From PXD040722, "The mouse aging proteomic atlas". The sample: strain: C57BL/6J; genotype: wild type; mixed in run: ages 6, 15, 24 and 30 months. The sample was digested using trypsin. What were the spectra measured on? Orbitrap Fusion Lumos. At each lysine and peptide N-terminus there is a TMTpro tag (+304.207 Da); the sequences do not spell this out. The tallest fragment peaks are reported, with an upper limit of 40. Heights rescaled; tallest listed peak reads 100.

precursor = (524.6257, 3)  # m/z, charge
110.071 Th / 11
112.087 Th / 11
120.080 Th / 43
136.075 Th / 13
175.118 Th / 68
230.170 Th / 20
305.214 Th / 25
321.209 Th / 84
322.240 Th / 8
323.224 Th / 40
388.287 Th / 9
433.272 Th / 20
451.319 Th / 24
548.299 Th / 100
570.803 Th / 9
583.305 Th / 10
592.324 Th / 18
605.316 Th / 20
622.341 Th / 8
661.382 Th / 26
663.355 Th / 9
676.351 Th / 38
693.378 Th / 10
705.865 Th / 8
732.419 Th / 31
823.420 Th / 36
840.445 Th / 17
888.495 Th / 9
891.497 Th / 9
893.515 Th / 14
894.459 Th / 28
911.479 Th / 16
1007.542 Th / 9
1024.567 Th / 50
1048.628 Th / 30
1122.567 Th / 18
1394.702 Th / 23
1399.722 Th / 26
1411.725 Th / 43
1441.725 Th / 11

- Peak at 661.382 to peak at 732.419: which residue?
  The spacing comes out at 71.037. That corresponds to alanine (A), residue mass 71.037.

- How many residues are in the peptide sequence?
  It contains 10 residues.

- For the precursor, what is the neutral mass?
  Subtract 1.00728 from the m/z and multiply the result by 3: 1570.855 Da.

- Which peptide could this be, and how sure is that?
  QDIAFAYQRR
Certainty: 99%

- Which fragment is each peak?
  - 112.087: imm(R-NH3)
- 120.080: imm(F)
- 136.075: imm(Y)
- 175.118: y1
- 305.214: cleaved tag
- 433.272: b1
- 548.299: b2
- 605.316: y4-NH3
- 622.341: y4
- 661.382: b3
- 676.351: y5-NH3
- 693.378: y5
- 732.419: b4
- 823.420: y6-NH3
- 840.445: y6
- 894.459: y7-NH3
- 911.479: y7
- 1007.542: y8-NH3
- 1024.567: y8
- 1122.567: y9-NH3

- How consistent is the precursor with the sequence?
  The calculated m/z comes out at 524.6253, for an error of +0.8 ppm.